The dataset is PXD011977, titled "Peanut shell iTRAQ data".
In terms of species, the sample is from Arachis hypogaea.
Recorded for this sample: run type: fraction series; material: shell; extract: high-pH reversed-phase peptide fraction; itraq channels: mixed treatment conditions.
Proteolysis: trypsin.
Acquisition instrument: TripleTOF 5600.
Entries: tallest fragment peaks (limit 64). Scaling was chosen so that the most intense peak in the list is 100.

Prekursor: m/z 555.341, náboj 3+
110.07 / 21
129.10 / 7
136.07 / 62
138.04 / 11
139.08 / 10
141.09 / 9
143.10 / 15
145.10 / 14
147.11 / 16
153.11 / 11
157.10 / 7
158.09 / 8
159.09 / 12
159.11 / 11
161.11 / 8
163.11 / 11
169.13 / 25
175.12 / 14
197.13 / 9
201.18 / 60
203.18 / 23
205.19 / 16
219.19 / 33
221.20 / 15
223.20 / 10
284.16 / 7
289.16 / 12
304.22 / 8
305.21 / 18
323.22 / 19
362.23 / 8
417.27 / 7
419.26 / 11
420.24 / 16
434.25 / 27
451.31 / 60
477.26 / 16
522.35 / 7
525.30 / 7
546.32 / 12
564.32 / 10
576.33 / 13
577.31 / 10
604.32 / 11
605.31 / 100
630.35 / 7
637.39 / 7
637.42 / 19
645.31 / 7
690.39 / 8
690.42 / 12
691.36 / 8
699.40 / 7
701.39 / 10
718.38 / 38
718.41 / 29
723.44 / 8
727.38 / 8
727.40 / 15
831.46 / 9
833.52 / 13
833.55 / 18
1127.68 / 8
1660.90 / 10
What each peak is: 451.31 [y1 +K(itraq8)]; 637.42 [y3 +SV]; 833.55 [y5 +PV]; 417.27 [y5++]; 434.25 [b1 +(itraq8)-E]; 605.31 [b3 +GN]; 718.41 [b4 +L]; 701.39 [b4-NH3]; 284.16 [PVS internal]
Leading candidate: (itraq8)-EGNLIPVSVK(itraq8)
Match probability: 99%
Modifications: an iTRAQ 8-plex tag on the N-terminus and an iTRAQ 8-plex tag on K10; Calculated mass: 1663.0130 Da; Intensity explained: 26%; From protein: Protein groES (Ahy_A10g047357, A0A445B2D9); Position in protein: 52-61; Species: Arachis hypogaea